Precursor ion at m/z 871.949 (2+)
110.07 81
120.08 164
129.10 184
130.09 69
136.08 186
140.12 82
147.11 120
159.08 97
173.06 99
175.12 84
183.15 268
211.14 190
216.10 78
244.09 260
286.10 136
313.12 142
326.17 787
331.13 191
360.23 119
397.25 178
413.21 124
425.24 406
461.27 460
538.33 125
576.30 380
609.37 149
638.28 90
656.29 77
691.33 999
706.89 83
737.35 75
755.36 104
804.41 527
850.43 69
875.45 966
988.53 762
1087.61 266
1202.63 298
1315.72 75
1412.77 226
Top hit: GDASPLDVIAIN(deam)DTGGVK
Posterior probability: 99%
PTMs: deamidation on N12 | Calculated mass: 1741.8734 Da | Matched intensity: 91% | Bonds covered: 14 of 17 | Order not fixed by the main ion series: G1-D2, G15-V17
Peak labels: 129.10: y1-H2O; 130.09: y1-NH3; 147.11: y1; 159.08: int(AS); 173.06: b2; 183.15: int(PL-CO); 211.14: int(PL); 216.10: a3; 244.09: b3; 313.12: b4-H2O; 326.17: int(PLD); 331.13: b4; 360.23: y4; 413.21: int(SPLD); 425.24: int(PLDV); 461.27: y5; 538.33: int(PLDVI); 576.30: y6; 609.37: int(PLDVIA); 638.28: b7-H2O; 656.29: b7; 691.33: y7; 706.89: y14²⁺; 737.35: b8-H2O; 755.36: b8; 804.41: y8; 850.43: b9-H2O; 875.45: y9; 988.53: y10; 1087.61: y11; 1202.63: y12; 1315.72: y13; 1412.77: y14

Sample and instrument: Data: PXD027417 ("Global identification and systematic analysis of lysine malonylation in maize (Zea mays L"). Taxon: Zea mays. The sample: strain: Qingnong-11; material: young leaves; time: four-leaf stage; setting: greenhouse, 25 °C; extract: anti-malonyllysine antibody enrichment of tryptic peptides. Enzyme used for proteolysis: trypsin. Instrument: Q Exactive Plus, HCD.